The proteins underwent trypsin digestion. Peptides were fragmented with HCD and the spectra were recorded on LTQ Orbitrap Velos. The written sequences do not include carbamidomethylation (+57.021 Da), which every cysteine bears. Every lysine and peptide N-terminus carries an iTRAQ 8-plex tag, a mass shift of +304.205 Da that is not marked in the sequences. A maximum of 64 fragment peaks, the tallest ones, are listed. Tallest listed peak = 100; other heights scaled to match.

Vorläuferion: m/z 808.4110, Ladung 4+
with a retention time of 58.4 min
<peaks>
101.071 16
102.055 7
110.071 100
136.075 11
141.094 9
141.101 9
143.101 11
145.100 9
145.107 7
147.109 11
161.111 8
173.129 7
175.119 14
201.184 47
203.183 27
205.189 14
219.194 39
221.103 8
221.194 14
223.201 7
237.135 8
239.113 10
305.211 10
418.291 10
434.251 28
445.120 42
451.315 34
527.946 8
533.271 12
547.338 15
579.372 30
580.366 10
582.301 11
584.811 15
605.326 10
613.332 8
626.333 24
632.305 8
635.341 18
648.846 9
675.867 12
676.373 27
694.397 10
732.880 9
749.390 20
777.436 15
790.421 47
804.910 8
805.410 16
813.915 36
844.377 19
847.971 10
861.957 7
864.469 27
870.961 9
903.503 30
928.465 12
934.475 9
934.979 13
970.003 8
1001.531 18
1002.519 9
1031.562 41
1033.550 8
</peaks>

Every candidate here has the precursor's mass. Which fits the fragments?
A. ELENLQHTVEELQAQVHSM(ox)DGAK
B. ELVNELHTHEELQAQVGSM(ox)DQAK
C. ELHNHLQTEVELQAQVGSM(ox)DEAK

Answer: A
Matched b and y fragment ions: 17 for A, 4 for B and 3 for C.

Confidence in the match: 90%
Fragment assignments:
451.315,y1+
579.372,y3+
694.397,y4+
928.465,y6+
533.271,y7++
434.251,b1+
547.338,b2+
676.373,b3+
790.421,b4+
903.503,b5+
1031.562,b6+
584.811,b7++
635.341,b8++
749.390,b10++
813.915,b11++
934.475,b13++
970.003,b14++
777.436,y5-CH4SO+
864.469,y6-CH4SO+
1001.531,y7-CH4SO+
626.333,b8-H2O++
675.867,b9-H2O++
804.910,b11-H2O++
805.410,b11-NH3++
221.103,int. HT-H2O
237.135,int. VH
239.113,int. HT
101.071,immonium Q
102.055,immonium E
110.071,immonium H
305.211,tag ion
580.366,y3+ 13C
934.979,b13++ 13C
1002.519,y7-CH4SO+ 13C